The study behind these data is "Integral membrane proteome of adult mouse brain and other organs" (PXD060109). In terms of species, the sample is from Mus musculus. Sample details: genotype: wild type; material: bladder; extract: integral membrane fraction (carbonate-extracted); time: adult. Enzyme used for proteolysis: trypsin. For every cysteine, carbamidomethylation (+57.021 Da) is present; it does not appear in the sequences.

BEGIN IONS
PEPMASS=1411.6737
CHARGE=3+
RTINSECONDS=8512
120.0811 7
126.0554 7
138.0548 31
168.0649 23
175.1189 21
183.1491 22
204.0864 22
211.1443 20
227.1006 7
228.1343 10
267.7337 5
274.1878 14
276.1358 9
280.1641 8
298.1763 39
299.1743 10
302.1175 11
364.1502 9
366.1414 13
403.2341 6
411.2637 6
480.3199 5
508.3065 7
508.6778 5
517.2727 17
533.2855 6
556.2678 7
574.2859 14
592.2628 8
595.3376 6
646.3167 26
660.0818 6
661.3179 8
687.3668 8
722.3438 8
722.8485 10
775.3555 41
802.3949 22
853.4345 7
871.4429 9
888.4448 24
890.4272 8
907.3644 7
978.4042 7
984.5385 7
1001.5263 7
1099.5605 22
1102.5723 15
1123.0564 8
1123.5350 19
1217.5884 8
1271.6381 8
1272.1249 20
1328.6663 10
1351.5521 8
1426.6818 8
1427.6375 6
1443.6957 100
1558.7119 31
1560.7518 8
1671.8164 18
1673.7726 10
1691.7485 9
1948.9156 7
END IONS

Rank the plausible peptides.
EVSEFQEEGMNAINLPLSPISFELDPEDTLLEENEVR
Conf.: high
Runners-up: n/a

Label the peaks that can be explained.
120.0811,imm F
175.1189,y(1)
183.1491,int LP-CO
211.1443,int LP
227.1006,int PE
228.1343,int IN
274.1878,y(2)
276.1358,int FQ
280.1641,int PLS-H2O
298.1763,int PLS
364.1502,int SEF
403.2341,y(3)
517.2727,y(4)
574.2859,int PISFE
592.2628,b(5)
646.3167,y(5)
687.3668,int PISFEL
722.3438,y(12)^2
722.8485,y(12)^2 M+1
775.3555,y(6)
888.4448,y(7)
978.4042,b(8)
1001.5263,y(8)
1102.5723,y(9)
1123.0564,y(19)^2
1217.5884,y(10)
1271.6381,y(22)^2
1351.5521,b(12)
1426.6818,y(12)-NH3
1443.6957,y(12)
1558.7119,y(13)
1671.8164,y(14)
1673.7726,b(15)-H2O
1691.7485,b(15)

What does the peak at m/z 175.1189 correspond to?
The ion observed at m/z 175.1189 is y(1). It represents the last residue (R), charge 1+.